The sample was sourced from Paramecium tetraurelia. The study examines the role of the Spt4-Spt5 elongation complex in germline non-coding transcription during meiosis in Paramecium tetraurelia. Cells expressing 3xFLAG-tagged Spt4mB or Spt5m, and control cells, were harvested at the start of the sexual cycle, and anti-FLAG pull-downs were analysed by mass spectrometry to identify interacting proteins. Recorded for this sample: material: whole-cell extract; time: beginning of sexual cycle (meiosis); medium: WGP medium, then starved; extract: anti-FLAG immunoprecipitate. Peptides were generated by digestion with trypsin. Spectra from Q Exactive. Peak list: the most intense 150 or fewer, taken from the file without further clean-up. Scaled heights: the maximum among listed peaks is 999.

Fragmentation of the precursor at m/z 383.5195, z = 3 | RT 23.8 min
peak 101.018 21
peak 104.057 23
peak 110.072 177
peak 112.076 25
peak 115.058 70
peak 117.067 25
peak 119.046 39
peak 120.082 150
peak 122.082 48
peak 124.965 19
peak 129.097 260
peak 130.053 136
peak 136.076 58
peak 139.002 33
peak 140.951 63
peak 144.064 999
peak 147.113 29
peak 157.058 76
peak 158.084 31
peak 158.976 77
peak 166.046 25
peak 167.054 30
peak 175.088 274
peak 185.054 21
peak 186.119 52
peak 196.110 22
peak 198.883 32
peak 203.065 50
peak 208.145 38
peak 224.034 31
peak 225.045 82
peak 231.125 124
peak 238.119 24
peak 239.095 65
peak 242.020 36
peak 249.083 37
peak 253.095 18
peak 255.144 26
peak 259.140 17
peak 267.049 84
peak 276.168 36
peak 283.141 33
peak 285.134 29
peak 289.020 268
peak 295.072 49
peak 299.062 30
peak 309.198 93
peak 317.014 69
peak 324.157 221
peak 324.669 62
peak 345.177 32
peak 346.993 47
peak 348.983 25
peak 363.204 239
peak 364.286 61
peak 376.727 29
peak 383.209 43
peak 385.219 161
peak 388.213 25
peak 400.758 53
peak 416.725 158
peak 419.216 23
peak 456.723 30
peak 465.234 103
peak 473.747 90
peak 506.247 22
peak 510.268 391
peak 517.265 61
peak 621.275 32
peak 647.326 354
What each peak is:
- 276.17: y2+
- 363.20: y3+
- 510.27: y4+
- 647.33: y5+
- 388.21: y6++
- 416.73: y7++
- 473.75: y8++
- 517.27: y9++
- 345.18: y9+++
- 203.07: b2+
- 259.14: y2-NH3+
- 465.23: y8-NH3++
- 185.05: b2-H2O+
- 621.28: b6-H2O+
- 110.07: imm(H)
- 120.08: imm(F)
Proposed sequence: DSNGKHFSTR, 0.99
Calculated monoisotopic mass: 1147.5370 Da; Mass error: -0.3 ppm; Intensity explained: 31%; Backbone bonds with an ion: 8 of 9; Observed mass: 1147.537 Da; Order taken from the database: T9-R10